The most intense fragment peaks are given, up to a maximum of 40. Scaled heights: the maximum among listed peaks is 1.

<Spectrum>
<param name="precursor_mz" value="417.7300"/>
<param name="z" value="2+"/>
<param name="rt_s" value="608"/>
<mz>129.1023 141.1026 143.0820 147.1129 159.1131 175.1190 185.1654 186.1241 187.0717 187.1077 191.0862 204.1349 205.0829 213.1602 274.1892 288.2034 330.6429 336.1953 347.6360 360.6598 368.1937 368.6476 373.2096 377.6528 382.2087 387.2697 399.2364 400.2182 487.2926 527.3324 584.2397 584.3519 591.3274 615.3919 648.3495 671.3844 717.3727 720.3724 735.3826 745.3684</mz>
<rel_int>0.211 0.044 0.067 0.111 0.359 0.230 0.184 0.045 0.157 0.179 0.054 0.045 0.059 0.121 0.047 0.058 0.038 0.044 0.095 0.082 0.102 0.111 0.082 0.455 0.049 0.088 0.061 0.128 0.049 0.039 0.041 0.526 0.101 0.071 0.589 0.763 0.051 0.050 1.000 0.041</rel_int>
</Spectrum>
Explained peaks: 159.1131 [a2], 175.1190 [y1], 185.1654 [int. IV-CO], 187.1077 [b2], 213.1602 [int. IV], 274.1892 [y2], 336.1953 [y7-CH4SO++], 368.1937 [y7++], 387.2697 [y3], 527.3324 [y5-CH4SO], 584.3519 [y6-CH4SO], 591.3274 [y5], 648.3495 [y6], 671.3844 [y7-CH4SO], 717.3727 [y7-H2O], 735.3826 [y7]
Peptide call: VSGGM[Oxidation]IVR
Confidence: 0.99
Modifications: oxidation on M5; Formula: C34H63N11O11S; Calculated mass: 833.4429 Da; Bonds covered: 6 of 7; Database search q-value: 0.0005; Taxon: Methanococcus maripaludis; Precursor neutral mass: 833.445 Da

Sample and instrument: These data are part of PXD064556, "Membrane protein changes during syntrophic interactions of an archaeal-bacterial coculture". Organisms in this study: Nitratidesulfovibrio vulgaris str. Hildenborough and Methanococcus maripaludis S2. Experimental condition: treatment: monoculture; material: whole cells; medium: CCMA medium, anaerobic, 37 °C; time: stationary phase. The proteins were cleaved with trypsin. The fragmentation method was HCD, and the measurements were made on Orbitrap Exploris 480.